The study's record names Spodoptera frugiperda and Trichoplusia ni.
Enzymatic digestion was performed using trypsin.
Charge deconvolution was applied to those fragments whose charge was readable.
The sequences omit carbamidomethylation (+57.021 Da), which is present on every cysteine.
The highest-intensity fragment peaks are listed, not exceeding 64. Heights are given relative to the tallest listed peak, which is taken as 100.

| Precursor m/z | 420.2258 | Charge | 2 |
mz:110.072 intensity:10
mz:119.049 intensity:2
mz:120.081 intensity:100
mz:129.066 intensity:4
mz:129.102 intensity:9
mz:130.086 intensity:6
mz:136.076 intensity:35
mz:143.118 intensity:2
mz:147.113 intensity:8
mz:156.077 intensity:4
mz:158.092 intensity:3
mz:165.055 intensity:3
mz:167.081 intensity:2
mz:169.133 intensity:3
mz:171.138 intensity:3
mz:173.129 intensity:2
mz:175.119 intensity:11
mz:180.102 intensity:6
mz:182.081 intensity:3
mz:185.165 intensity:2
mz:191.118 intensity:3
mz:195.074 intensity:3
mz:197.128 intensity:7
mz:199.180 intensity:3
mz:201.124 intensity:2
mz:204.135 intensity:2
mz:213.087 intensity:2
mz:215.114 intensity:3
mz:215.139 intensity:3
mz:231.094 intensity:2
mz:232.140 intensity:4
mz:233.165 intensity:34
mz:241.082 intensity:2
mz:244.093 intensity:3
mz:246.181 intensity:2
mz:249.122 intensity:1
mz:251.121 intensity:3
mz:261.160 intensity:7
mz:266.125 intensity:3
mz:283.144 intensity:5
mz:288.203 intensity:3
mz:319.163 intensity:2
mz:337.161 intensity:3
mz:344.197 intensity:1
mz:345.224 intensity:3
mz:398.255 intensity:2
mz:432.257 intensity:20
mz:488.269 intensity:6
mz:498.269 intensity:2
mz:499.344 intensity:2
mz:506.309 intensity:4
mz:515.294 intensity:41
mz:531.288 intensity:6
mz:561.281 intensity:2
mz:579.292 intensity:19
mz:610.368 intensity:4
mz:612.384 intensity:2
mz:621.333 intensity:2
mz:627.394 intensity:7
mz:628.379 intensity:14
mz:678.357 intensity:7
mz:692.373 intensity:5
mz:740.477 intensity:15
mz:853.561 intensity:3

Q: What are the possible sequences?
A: FLM[Oxidation]SLGR, 99%

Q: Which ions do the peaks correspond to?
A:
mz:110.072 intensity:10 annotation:?
mz:119.049 intensity:2 annotation:?
mz:120.081 intensity:100 annotation:immonium F
mz:129.066 intensity:4 annotation:?
mz:129.102 intensity:9 annotation:?
mz:130.086 intensity:6 annotation:?
mz:136.076 intensity:35 annotation:?
mz:143.118 intensity:2 annotation:?
mz:147.113 intensity:8 annotation:?
mz:156.077 intensity:4 annotation:?
mz:158.092 intensity:3 annotation:y1-NH3
mz:165.055 intensity:3 annotation:?
mz:167.081 intensity:2 annotation:?
mz:169.133 intensity:3 annotation:?
mz:171.138 intensity:3 annotation:?
mz:173.129 intensity:2 annotation:int(SL-CO)
mz:175.119 intensity:11 annotation:y1
mz:180.102 intensity:6 annotation:?
mz:182.081 intensity:3 annotation:?
mz:185.165 intensity:2 annotation:?
mz:191.118 intensity:3 annotation:?
mz:195.074 intensity:3 annotation:?
mz:197.128 intensity:7 annotation:?
mz:199.180 intensity:3 annotation:?
mz:201.124 intensity:2 annotation:int(SL)
mz:204.135 intensity:2 annotation:?
mz:213.087 intensity:2 annotation:?
mz:215.114 intensity:3 annotation:y2-NH3
mz:215.139 intensity:3 annotation:?
mz:231.094 intensity:2 annotation:?
mz:232.140 intensity:4 annotation:y2
mz:233.165 intensity:34 annotation:a2
mz:241.082 intensity:2 annotation:?
mz:244.093 intensity:3 annotation:?
mz:246.181 intensity:2 annotation:?
mz:249.122 intensity:1 annotation:?
mz:251.121 intensity:3 annotation:?
mz:261.160 intensity:7 annotation:b2
mz:266.125 intensity:3 annotation:?
mz:283.144 intensity:5 annotation:?
mz:288.203 intensity:3 annotation:?
mz:319.163 intensity:2 annotation:?
mz:337.161 intensity:3 annotation:?
mz:344.197 intensity:1 annotation:b3-CH4SO
mz:345.224 intensity:3 annotation:y3
mz:398.255 intensity:2 annotation:?
mz:432.257 intensity:20 annotation:y4
mz:488.269 intensity:6 annotation:?
mz:498.269 intensity:2 annotation:?
mz:499.344 intensity:2 annotation:?
mz:506.309 intensity:4 annotation:?
mz:515.294 intensity:41 annotation:y5-CH4SO
mz:531.288 intensity:6 annotation:?
mz:561.281 intensity:2 annotation:y5-H2O
mz:579.292 intensity:19 annotation:y5
mz:610.368 intensity:4 annotation:?
mz:612.384 intensity:2 annotation:?
mz:621.333 intensity:2 annotation:?
mz:627.394 intensity:7 annotation:?
mz:628.379 intensity:14 annotation:y6-CH4SO
mz:678.357 intensity:7 annotation:?
mz:692.373 intensity:5 annotation:y6
mz:740.477 intensity:15 annotation:?
mz:853.561 intensity:3 annotation:?

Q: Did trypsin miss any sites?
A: None.